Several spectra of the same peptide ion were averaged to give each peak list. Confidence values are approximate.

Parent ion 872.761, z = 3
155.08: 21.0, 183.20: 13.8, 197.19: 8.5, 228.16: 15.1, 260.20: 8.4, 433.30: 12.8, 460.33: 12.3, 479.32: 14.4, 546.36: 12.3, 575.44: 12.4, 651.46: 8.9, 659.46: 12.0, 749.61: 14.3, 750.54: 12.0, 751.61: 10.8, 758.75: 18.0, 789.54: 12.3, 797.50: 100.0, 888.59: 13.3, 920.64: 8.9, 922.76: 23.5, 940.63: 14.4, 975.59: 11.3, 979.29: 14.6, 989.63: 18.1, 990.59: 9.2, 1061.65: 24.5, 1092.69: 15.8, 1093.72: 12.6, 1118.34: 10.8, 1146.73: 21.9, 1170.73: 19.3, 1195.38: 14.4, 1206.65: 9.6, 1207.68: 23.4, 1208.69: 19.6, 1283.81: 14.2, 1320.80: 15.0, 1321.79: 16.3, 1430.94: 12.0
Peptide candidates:
- LNPGMM(ox)LLVDFENHTVVDDEALK, 0.55
- LNPGM(ox)MLLVDFENHTVVDDEALK, 0.45
Too few site-determining ions to place the modification firmly.
Peak labels for the first candidate:
228.16 b2
260.20 y2
460.33 y4
575.44 y5
789.54 y7
797.50 y21^3
888.59 y8
922.76 y16^2
979.29 y17^2
989.63 y9
990.59 y9+i
1118.34 y19^2
1146.73 y20^2
1195.38 y21^2

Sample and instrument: Sample origin: Zea mays. How were the ions fragmented? By HCD. Fragments were measured at unit resolution, so match them within 0.5 m/z.